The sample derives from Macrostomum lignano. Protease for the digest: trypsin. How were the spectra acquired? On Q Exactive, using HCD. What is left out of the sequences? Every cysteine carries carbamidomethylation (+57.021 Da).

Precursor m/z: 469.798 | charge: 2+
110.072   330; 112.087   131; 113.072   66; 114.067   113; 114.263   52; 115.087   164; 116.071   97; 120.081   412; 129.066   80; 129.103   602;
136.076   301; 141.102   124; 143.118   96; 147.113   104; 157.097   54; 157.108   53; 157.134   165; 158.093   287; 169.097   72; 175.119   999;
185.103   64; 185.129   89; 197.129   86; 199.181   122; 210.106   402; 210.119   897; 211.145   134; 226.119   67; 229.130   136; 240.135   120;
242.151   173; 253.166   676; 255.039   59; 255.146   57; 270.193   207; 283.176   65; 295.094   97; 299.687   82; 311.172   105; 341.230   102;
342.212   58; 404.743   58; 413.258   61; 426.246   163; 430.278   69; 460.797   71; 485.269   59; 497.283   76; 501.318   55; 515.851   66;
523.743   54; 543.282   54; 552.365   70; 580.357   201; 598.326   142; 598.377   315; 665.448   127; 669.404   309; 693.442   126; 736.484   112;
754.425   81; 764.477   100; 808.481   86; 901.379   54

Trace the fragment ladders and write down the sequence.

The precursor appears at m/z 469.798 with charge 2+; its neutral mass is 937.581 Da.

y series, C-terminal end first, starting from the mass of water plus a proton (19.018):
y1 175.119: +156.101 = R
y? 430.278: +255.159 = a mass that would fit R + V
y? 501.318: +71.040 = A
y? 669.404: +168.086 = a mass that would fit A + P
Final y -> MH+: 269.18 = a mass that would fit L/I + R

b ladder (N-terminus first), start = proton (1.007):
b2 270.193: +269.186 = a mass that would fit L/I + R
b3 341.230: +71.037 = A
b? 580.357: +239.127 = unidentified residues
b? 693.442: +113.085 = L/I
b? 764.477: +71.035 = A
End of the b ladder to MH+ - H2O: 156.10 = R

The complement of y 501.318 lies 97.05 from b 341.230: P
The complement of y 430.278 lies 71.04 from b 580.357: A

That gives (269.186 Da)APAALAR; these steps do not settle the rest. Leu and Ile weigh the same, so both are written L.

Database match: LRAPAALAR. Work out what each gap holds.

269.186 Da is LR, whose residues add up to 269.185.
Its calculated mass is 937.582 Da, and the precursor gives 937.581.

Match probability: 99%
Fragment annotation: imm. R-NH3 112.09, y1-H2O+ 157.11, y1-NH3+ 158.09, y1+ 175.12, y2-NH3+ 229.13, APA internal 240.14, b2-NH3+ 253.17, b2+ 270.19, y6++ 299.69, APAA internal 311.17, b3+ 341.23, y3-NH3+ 342.21, y8-NH3++ 404.74, y8++ 413.26, y4+ 430.28, precursor-H2O++ 460.80, y5+ 501.32, a6+ 552.37, b6+ 580.36, a7+ 665.45, y7+ 669.40, b7+ 693.44, a8+ 736.48, b8+ 764.48, y8-NH3+ 808.48